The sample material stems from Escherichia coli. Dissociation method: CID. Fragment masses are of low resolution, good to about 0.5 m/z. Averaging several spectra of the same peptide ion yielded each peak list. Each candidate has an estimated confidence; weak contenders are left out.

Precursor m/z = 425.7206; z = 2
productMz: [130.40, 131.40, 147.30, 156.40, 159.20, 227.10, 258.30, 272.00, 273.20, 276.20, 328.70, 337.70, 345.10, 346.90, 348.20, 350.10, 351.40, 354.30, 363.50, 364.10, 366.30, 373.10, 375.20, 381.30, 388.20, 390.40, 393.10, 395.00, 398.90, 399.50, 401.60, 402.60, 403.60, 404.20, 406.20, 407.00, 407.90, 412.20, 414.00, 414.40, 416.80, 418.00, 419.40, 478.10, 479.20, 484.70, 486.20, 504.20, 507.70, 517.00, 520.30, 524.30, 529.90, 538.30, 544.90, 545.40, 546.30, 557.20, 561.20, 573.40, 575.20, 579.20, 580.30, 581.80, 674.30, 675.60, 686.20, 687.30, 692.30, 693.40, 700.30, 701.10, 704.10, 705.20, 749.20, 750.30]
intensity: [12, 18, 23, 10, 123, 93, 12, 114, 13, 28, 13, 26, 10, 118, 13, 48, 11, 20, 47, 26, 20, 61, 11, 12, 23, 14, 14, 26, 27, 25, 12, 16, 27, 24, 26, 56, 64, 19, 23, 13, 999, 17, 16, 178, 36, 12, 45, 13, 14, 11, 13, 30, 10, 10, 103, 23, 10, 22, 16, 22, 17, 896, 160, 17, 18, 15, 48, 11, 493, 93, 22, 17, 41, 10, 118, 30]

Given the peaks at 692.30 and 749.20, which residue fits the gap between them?
The distance between the peaks is 56.90, which fits the residue mass of glycine (G), 57.02.

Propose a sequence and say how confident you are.
TGLTMAEK
Estimated confidence: 99%
Alternative assignments: none

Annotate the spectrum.
- y2, 276.20
- y4, 478.10
- y5, 579.20
- y6, 692.30
- y7, 749.20
- b2, 159.20
- b3, 272.00
- b4, 373.10
- b7, 704.10
- b5-H2O, 486.20
- b6-H2O, 557.20
- b7-H2O, 686.20
- y3 or y6²⁺, 346.90
- prec-H2O²⁺, 416.80
- y4 13C, 479.20
- y5 13C, 580.30
- b7-H2O 13C, 687.30
- y6 13C, 693.40
- b7 13C, 705.20
- y7 13C, 750.30

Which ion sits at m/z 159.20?
The peak at m/z 159.20 belongs to b2, i.e. the first 2 residues (TG), charge 1+.